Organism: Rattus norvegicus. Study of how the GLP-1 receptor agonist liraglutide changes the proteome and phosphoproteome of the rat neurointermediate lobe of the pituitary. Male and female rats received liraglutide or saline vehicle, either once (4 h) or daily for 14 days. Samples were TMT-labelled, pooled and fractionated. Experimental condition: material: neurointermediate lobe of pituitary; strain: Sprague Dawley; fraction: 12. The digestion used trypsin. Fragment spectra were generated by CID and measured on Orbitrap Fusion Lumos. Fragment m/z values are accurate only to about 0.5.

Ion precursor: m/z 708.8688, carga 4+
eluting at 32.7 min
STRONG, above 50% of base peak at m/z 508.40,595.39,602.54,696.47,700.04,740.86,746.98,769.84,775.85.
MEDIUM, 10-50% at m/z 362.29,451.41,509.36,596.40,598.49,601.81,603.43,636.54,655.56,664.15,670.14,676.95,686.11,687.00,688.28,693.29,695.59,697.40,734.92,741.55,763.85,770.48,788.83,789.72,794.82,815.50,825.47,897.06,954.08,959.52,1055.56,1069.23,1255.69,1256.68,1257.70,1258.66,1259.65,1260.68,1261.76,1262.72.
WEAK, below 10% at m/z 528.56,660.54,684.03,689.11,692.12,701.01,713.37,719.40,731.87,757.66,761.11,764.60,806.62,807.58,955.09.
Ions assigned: {"y1 +K[+304.2071]": 451.41, "y2 +G": 508.40, "y3 +S": 595.39, "y4 +T": 696.47, "y5 +E": 825.47, "y9": 1256.68, "y12^2+ +PEM[+15.9949]": 815.50, "y13^3+ +K[+304.2071]": 688.28, "b5^2+": 602.54, "b10^2+": 897.06, "b11^2+ +N": 954.08, "b11^3+": 636.54, "b13^2+ +TE": 1069.23, "b13^3+": 713.37, "b14^3+ +T": 746.98, "b15^3+ +S": 775.85, "y2 isotope": 509.36, "y3 isotope": 596.40, "y4 isotope": 697.40, "y9 isotope": 1257.70}
First choice: [+304.2071]-HEAEK[+304.2071]PEM[+15.9949]SENTETSGK[+304.2071]
Probability: 0.99
Elemental formula: C100[13C]21H197N25[15N]6O43S; Precursor error: +1.1 ppm; Explained intensity: 47%; Source protein: LIM domain and actin-binding protein 1 (Lima1, F1LR10); Protein positions: 170-186; Protein's organism: Rattus norvegicus; Measured neutral mass: 2831.446 Da; Stretches of unproven order: H1-E4, P6-M8, S9-E10